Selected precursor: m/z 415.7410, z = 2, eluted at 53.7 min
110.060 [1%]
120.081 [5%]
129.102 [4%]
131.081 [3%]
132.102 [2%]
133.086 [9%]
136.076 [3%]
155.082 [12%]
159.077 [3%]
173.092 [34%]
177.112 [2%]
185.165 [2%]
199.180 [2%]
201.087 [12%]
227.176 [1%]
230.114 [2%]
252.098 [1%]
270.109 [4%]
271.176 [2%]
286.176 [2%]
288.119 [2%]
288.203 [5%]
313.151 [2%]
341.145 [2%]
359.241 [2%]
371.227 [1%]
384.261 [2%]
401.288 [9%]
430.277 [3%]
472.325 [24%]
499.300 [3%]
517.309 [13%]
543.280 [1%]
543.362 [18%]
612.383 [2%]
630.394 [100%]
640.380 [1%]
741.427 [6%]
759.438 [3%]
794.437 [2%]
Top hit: AESAALRL (confidence 0.99)
Modifications: none | Chemical formula: C35H63N11O12 | Calculated mass: 829.4658 Da | Mass error: +2.0 ppm | Protein: X-box-binding protein 1 (XBP1, P17861) | Protein positions: 162-169
Assigned peaks: y1 +L = 132.102; y2 +R = 288.203; y3 +L = 401.288; y4 +A = 472.325; y5 +A = 543.362; y6 +S = 630.394; y7 +E = 759.438; b2 +AE = 201.087; b3 +S = 288.119; b6 +AAL = 543.280; y2-17 = 271.176; y3-17 = 384.261; y6-18 = 612.383; y7-18 = 741.427; b3-18 = 270.109; b4-18 = 341.145; a2 = 173.092; internal SA-28 = 131.081; internal SA = 159.077; internal SAA = 230.114

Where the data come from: Taxonomy: Homo sapiens. Experimental condition: material: primary tumor tissue (large intestine); clinical group: colorectal adenocarcinoma; extract: HLA class I peptides (W6/32 immunoprecipitation). No digest: the peptides were measured without adding a protease. Which instrument? Orbitrap Ascend.